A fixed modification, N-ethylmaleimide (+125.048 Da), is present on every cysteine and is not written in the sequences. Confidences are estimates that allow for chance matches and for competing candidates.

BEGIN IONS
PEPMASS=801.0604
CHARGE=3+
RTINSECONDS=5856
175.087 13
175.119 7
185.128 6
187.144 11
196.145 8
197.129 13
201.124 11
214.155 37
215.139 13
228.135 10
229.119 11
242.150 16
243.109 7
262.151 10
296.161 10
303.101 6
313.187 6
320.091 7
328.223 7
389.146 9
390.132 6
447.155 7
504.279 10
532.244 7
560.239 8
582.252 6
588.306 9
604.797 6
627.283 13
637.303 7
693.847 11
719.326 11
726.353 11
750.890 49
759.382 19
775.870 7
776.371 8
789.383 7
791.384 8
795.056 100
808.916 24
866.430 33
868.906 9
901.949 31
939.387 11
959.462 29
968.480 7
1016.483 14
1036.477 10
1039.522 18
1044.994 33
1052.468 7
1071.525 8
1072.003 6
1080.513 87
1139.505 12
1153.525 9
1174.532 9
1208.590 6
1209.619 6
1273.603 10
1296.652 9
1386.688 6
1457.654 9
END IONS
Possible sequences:
* QIAGNDADVNLDALRESDLQ[+0.9840]SR [highly likely]
Calculated mass: 2400.1517 Da
Mass error: +3.2 ppm
Share of listed intensity explained: 62%
Measured neutral mass: 2400.159 Da
Peak identities: y1 175.119; IA internal 185.128; LD-CO internal 201.124; a2 214.155; NL internal 228.135; LD internal 229.119; b2 242.150; AGN internal 243.109; y2 262.151; b3-NH3 296.161; b3 313.187; y4 504.279; b6-NH3 582.252; y10^2+ 588.306; y11-NH3^2+ 637.303; y12-NH3^2+ 693.847; y13^2+ 759.382; parent-H2O^3+ 795.056; y14^2+ 808.916; y15^2+ 866.430; y16^2+ 901.949; y17^2+ 959.462; y18^2+ 1016.483; y19-NH3^2+ 1036.477; y19^2+ 1044.994; y20-NH3^2+ 1072.003; y20^2+ 1080.513; y11-NH3 1273.603; y12-NH3 1386.688

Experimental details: This one is from Drosophila melanogaster. Experimental condition: strain: S2R+; material: cells; silac mix: Hakai knockdown (heavy) vs lacZ control knockdown (light), forward. Proteins were subjected to digestion with trypsin. Instrument and fragmentation method: Q Exactive Plus, HCD.